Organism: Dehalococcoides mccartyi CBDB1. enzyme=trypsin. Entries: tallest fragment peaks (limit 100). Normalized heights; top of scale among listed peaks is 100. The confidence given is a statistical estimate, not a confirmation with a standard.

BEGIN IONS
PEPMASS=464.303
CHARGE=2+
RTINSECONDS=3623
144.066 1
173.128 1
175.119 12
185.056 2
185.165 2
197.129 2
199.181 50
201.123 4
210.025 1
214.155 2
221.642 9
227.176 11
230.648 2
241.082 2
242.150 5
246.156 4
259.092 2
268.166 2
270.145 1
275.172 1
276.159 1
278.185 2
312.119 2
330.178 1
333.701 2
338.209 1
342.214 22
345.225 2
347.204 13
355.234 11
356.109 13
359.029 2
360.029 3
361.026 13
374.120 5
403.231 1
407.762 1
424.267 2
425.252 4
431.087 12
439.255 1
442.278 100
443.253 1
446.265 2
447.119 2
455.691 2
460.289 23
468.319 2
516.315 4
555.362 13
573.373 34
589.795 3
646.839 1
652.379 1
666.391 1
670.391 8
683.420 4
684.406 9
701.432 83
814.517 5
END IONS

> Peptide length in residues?
It has 8 residues.

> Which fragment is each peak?
y1 +R 175.119
y2 +A 246.156
y3 +T 347.204
y4 +L 460.289
y4++ 230.648
y5 +L 573.373
y6 +Q 701.432
y7 +I 814.517
y7++ 407.762
b2 +LI 227.176
b3 +Q 355.234
b4 +L 468.319
y3-NH3 330.178
y4-H2O 442.278
y4-H2O++ 221.642
y5-H2O 555.362
y5-H2O++ 278.185
y6-H2O 683.420
y6-NH3 684.406
y6-H2O++ 342.214
b3-NH3 338.209
a2 199.181
internal IQ-CO 214.155
internal IQ 242.150

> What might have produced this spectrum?
1. LIQLLTAR, probability 99%

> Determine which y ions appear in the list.
y1, y2, y3, y4, y5, y6 and y7.